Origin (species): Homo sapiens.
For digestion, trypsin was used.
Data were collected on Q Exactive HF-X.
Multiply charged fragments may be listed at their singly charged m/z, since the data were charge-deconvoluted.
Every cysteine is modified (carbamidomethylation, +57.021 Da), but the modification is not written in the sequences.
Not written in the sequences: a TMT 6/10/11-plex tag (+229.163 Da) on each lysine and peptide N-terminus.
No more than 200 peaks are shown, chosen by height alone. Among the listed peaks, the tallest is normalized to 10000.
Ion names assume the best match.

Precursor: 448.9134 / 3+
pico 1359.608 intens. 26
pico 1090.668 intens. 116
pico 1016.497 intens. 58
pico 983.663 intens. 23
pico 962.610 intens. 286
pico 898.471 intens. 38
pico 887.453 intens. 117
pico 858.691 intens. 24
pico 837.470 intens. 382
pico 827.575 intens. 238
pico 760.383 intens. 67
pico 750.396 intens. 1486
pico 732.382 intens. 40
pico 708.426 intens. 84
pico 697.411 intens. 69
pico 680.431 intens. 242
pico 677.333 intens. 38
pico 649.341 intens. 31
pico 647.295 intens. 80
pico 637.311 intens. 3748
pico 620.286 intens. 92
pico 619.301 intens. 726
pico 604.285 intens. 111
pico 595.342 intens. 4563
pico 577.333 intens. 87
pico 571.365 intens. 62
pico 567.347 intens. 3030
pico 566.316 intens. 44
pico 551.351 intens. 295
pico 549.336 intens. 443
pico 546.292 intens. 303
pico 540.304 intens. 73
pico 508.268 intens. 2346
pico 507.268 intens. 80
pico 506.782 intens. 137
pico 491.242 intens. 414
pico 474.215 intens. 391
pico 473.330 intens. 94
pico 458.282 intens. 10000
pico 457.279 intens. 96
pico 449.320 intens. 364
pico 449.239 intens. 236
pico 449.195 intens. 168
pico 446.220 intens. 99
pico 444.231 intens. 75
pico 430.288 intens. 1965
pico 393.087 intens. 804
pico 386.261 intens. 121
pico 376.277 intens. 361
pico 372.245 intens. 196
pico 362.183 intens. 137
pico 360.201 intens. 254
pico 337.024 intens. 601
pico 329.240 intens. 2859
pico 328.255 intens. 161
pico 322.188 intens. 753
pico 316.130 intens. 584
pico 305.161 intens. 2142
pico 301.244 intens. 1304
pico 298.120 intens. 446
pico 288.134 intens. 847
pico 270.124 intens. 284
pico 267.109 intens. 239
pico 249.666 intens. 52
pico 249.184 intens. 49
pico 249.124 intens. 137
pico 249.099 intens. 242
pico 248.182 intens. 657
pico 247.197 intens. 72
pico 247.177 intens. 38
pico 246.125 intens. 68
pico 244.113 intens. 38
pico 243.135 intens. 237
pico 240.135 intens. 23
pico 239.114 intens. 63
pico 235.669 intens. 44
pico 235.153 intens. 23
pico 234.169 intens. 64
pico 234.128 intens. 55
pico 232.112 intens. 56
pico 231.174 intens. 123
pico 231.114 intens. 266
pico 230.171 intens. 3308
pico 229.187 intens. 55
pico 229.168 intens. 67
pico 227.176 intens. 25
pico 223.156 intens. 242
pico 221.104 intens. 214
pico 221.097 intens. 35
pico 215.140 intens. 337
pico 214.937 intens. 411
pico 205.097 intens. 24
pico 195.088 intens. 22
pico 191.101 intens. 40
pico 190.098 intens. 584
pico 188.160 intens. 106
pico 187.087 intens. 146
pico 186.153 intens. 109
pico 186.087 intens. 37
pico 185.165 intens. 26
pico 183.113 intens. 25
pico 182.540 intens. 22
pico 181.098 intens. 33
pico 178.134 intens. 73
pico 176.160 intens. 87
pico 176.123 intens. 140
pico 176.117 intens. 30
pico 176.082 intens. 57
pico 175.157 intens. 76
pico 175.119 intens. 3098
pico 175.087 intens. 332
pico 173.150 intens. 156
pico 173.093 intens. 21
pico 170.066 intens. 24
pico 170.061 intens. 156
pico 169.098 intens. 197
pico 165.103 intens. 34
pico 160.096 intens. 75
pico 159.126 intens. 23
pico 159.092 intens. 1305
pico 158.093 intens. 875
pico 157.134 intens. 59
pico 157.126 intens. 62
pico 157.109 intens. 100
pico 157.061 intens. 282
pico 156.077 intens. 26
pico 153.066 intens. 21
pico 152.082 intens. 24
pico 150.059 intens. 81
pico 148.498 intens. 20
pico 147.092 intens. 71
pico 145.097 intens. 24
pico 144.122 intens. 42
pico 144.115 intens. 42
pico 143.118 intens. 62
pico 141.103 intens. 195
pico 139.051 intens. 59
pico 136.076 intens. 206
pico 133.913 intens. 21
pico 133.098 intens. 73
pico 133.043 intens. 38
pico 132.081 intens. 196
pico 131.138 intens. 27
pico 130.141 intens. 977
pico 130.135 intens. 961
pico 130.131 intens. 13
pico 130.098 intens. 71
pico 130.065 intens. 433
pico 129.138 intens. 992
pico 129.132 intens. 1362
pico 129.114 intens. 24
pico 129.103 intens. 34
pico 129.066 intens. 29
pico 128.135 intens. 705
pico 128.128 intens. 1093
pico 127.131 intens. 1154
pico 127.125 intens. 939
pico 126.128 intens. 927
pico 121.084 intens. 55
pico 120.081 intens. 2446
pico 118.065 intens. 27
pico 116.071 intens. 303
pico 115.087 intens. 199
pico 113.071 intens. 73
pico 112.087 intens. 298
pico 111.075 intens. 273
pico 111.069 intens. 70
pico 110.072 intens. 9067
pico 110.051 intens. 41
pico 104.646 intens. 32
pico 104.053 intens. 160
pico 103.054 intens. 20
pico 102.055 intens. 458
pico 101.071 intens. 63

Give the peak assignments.
y1 +R	175.119
y2 +F	322.188
y3 +W	508.268
y4 +E	637.311
y5 +I	750.396
y6 +H	887.453
y6²⁺	444.231
y7 +E	1016.497
b1 +V	329.240
b2 +E	458.282
b3 +H	595.342
b4 +I	708.426
b5 +E	837.470
y1-H2O	157.109
y1-NH3	158.093
y2-NH3	305.161
y3-NH3	491.242
y3-NH3²⁺	246.125
y4-H2O	619.301
y4-NH3	620.286
y5-H2O	732.382
b3-H2O	577.333
a1	301.244
a2	430.288
a3	567.347
a4	680.431
internal IE-CO	215.140
internal EH-CO	239.114
internal IE	243.135
internal EH-H2O	249.099
internal EH	267.109
internal EW-CO	288.134
internal EW-H2O	298.120
internal EW	316.130
imm(E)	102.055
imm(H)	110.072
imm(R-NH3)	112.087
imm(F)	120.081
imm(R)	129.114
imm(W)	159.092
whole tag	230.171
reporter ion	126.128
reporter ion	127.125
reporter ion	127.131
reporter ion	128.128
reporter ion	128.135
reporter ion	129.132
reporter ion	129.138
reporter ion	130.131
reporter ion	130.135
reporter ion	130.141
reporter ion	131.138
imm(H) isotope	111.075
imm(F) isotope	121.084
imm(W) isotope	160.096
whole tag isotope	231.174

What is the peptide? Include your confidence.
VEHIEWFR
Confidence: 99%